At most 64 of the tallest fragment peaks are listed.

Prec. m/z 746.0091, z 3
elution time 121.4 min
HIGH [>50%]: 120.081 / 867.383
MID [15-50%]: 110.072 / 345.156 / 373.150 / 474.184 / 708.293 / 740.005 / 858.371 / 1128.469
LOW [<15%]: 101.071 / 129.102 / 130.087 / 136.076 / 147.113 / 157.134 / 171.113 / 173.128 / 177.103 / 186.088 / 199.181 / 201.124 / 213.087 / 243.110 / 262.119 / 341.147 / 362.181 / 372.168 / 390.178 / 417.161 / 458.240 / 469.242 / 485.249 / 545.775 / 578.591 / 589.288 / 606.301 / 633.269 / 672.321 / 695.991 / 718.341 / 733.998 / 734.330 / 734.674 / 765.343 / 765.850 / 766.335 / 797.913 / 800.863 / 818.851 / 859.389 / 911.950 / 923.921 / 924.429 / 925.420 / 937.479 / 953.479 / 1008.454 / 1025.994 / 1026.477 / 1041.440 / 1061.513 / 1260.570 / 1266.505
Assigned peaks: 417.161 y4; 474.184 y5; 708.293 y7; 1041.440 y10; 1128.469 y11; 633.269 y12^2; 818.851 y17^2; 867.383 y18^2; 923.921 y19^2; 186.088 b2; 243.110 b3; 390.178 b4; 858.371 y18-18^2; 372.168 b4-18; 373.150 b4-17; 485.249 b5-18; 953.479 b11-18; 545.775 b12-18^2; 589.288 b13-18^2; 101.071 a1; 362.181 a4; 740.005 prec-18^3; 173.128 SL-28 internal; 201.124 SL internal; 213.087 PD internal; 262.119 GGF internal; 341.147 GPDA internal; 469.242 PGGGSL internal; 110.072 imm(H); 120.081 imm(F); 924.429 y19^2+i
Best match: QGGFLPGGGSLHSTMTPHGPDAD (confidence 99%)
Chemical formula: C95H142N28O33S
Source protein: Homogentisate 1,2-dioxygenase (HGD, Q93099)
Protein's organism: Homo sapiens

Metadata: Taxonomy: Homo sapiens. Sample conditions: method: Q Exactive, LC-MS/MS. For these spectra the fragmentation method was HCD.